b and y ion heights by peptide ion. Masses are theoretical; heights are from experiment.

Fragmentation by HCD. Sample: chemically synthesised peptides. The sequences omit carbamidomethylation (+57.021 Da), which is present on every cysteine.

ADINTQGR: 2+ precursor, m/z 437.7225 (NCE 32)
175.119[14] y(1)
187.071[16] b(2)
232.140[6] y(2)
360.199[10] y(3)
461.247[40] y(4)
575.290[100] y(5)
688.374[26] y(6)
803.401[6] y(7)

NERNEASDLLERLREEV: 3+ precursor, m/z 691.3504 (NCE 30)
118.086[13] y(1)
244.093[5] b(2)
400.194[3] b(3)
401.233[12] y(6)^2+
458.691[8] b(8)^2+
515.233[5] b(9)^2+
578.838[100] y(9)^2+
643.279[10] b(5)
645.357[5] y(5)
715.386[18] y(12)^2+
836.929[15] y(14)^2+
913.461[8] b(15)^2+
916.375[46] b(8)

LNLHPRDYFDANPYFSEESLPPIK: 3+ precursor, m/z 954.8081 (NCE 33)
147.113[5] y(1)
228.134[15] b(2)
357.250[12] y(3)
454.302[100] y(4)
478.277[11] b(4)
567.386[3] y(5)
578.799[3] b(9)^2+
636.312[21] b(10)^2+
654.419[3] y(6)
671.831[12] b(11)^2+
703.864[8] y(12)^2+
728.852[36] b(12)^2+
777.378[6] b(13)^2+
783.461[4] y(7)
846.458[3] b(7)
912.504[6] y(8)
932.444[3] b(15)^2+
999.536[17] y(9)
1146.604[21] y(10)
1271.617[16] b(10)
1309.667[10] y(11)
1342.654[7] b(11)
1406.720[11] y(12)
1456.697[28] b(12)

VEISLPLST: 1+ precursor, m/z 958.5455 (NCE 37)
120.066[2] y(1)
207.098[13] y(2)
229.118[100] b(2)
320.182[4] y(3)
342.202[15] b(3)
417.234[37] y(4)
429.234[17] b(4)
530.318[2] y(5)
542.318[1] b(5)
639.371[1] b(6)

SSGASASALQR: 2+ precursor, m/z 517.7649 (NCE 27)
175.071[22] b(2)
175.119[7] y(1)
232.093[31] b(3)
287.669[1] y(5)^2+
303.130[26] b(4)
303.178[8] y(2)
323.188[1] y(6)^2+
366.704[5] y(7)^2+
390.162[7] b(5)
402.222[2] y(8)^2+
416.262[12] y(3)
430.733[4] y(9)^2+
461.199[4] b(6)
474.249[5] y(10)^2+
487.299[19] y(4)
548.231[1] b(7)
574.331[66] y(5)
619.268[1] b(8)
645.368[51] y(6)
732.400[100] y(7)
803.437[15] y(8)
860.458[41] y(9)
947.490[1] y(10)

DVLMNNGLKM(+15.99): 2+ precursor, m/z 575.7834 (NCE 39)
166.053[44] y(1)
215.103[100] b(2)
294.148[59] y(2)
328.187[23] b(3)
464.254[16] y(4)
578.297[16] y(5)
692.340[27] y(6)
823.380[20] y(7)
936.464[9] y(8)

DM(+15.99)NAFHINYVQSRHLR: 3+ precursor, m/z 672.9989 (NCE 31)
175.119[14] y(1)
263.070[21] b(2)
288.203[1] y(2)
334.701[1] y(5)^2+
377.113[19] b(3)
398.730[1] y(6)^2+
425.262[4] y(3)
448.150[14] b(4)
448.265[1] y(7)^2+
529.796[5] y(8)^2+
586.818[28] y(9)^2+
643.360[52] y(10)^2+
711.889[100] y(11)^2+
732.277[4] b(6)
785.423[86] y(12)^2+
820.942[39] y(13)^2+
877.964[61] y(14)^2+

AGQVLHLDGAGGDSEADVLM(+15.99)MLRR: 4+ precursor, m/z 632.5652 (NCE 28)
129.066[29] b(2)
175.119[7] y(1)
257.124[35] b(3)
303.672[2] b(6)^2+
356.193[10] b(4)
417.727[7] b(8)^2+
418.236[6] y(6)^2+
446.229[13] y(11)^3+
446.238[13] b(9)^2+
467.770[26] y(7)^2+
469.277[2] b(5)
481.756[5] b(10)^2+
484.571[3] y(12)^3+
510.267[3] b(11)^2+
522.585[4] y(14)^3+
525.283[13] y(8)^2+
538.778[3] b(12)^2+
560.802[41] y(9)^2+
565.271[2] y(16)^3+
575.345[7] y(4)
596.291[32] b(13)^2+
606.336[10] b(6)
625.323[30] y(10)^2+
668.839[58] y(11)^2+
686.995[41] y(19)^3+
724.689[39] y(20)^3+
726.353[30] y(12)^2+
754.863[41] y(13)^2+
757.712[64] y(21)^3+
783.374[100] y(14)^2+
800.398[26] y(22)^3+
818.893[8] y(15)^2+
819.406[64] y(23)^3+
834.447[11] b(8)
835.464[6] y(6)
847.403[32] y(16)^2+
891.468[19] b(9)
904.917[23] y(17)^2+
961.459[19] y(18)^2+
962.505[21] b(10)
1019.527[4] b(11)
1029.988[5] y(19)^2+
1076.548[2] b(12)

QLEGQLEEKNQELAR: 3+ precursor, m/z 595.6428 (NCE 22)
175.119[2] y(1)
242.150[16] b(2)
246.156[2] y(2)
359.240[12] y(3)
365.696[2] y(6)^2+
371.193[4] b(3)
428.214[11] b(4)
429.743[13] y(7)^2+
488.283[20] y(4)
494.265[30] y(8)^2+
558.786[54] y(9)^2+
585.293[3] b(10)^2+
615.328[93] y(10)^2+
616.341[17] y(5)
679.357[13] y(11)^2+
707.868[96] y(12)^2+
730.384[10] y(6)
772.389[100] y(13)^2+
828.931[9] y(14)^2+

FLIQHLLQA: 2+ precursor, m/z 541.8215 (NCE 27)
218.114[59] y(2)
261.160[100] b(2)
320.184[1] b(5)^2+
331.198[8] y(3)
374.244[8] b(3)
376.726[12] b(6)^2+
411.745[8] y(7)^2+
433.268[16] b(7)^2+
444.282[2] y(4)
468.287[3] y(8)^2+
497.298[40] b(8)^2+
502.302[4] b(4)
581.341[17] y(5)
639.361[19] b(5)
709.399[18] y(6)
752.445[62] b(6)
822.483[84] y(7)
865.529[95] b(7)
935.567[11] y(8)
993.588[5] b(8)

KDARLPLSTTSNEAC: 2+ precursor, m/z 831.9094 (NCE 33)
179.048[100] y(1)
244.129[10] b(2)
250.086[46] y(2)
315.166[1] b(3)
379.128[4] y(3)
397.748[2] b(7)^2+
441.264[4] b(8)^2+
471.267[19] b(4)
491.788[5] b(9)^2+
493.171[2] y(4)
542.311[8] b(10)^2+
580.203[2] y(5)
584.352[19] b(5)
585.828[8] b(11)^2+
642.849[17] b(12)^2+
681.251[1] y(6)
681.404[3] b(6)
707.370[26] b(13)^2+
742.889[13] b(14)^2+
794.488[25] b(7)
881.520[11] b(8)
982.568[9] b(9)
1079.467[2] y(10)
1083.616[8] b(10)
1170.648[15] b(11)
1284.691[10] b(12)
1348.653[2] y(12)
1413.733[16] b(13)
1419.690[8] y(13)
1484.770[7] b(14)
1534.717[5] y(14)

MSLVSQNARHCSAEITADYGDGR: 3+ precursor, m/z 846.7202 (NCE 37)
175.119[20] y(1)
219.080[39] b(2)
232.140[100] y(2)
332.164[27] b(3)
404.189[12] y(4)
567.252[93] y(5)
682.279[15] y(6)
721.835[10] b(13)^2+
753.316[11] y(7)
786.356[19] b(14)^2+
854.364[58] y(8)
854.379[58] y(15)^2+
889.897[10] y(16)^2+
946.919[10] y(17)^2+
967.448[17] y(9)
1010.948[13] y(18)^2+
1054.464[78] y(19)^2+
1096.491[17] y(10)
1096.497[17] b(20)^2+
1103.998[27] y(20)^2+
1160.540[11] y(21)^2+
1167.528[15] y(11)
1254.560[12] y(12)
1551.649[11] y(14)

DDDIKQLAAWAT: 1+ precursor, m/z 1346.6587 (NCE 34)
231.061[8] b(2)
346.088[100] b(3)
377.182[1] y(3)
459.172[36] b(4)
587.267[10] b(5)
715.326[51] b(6)
760.399[1] y(7)
828.410[26] b(7)
888.494[4] y(8)
899.447[17] b(8)
970.484[14] b(9)
1001.578[1] y(9)
1156.563[7] b(10)
1227.600[5] b(11)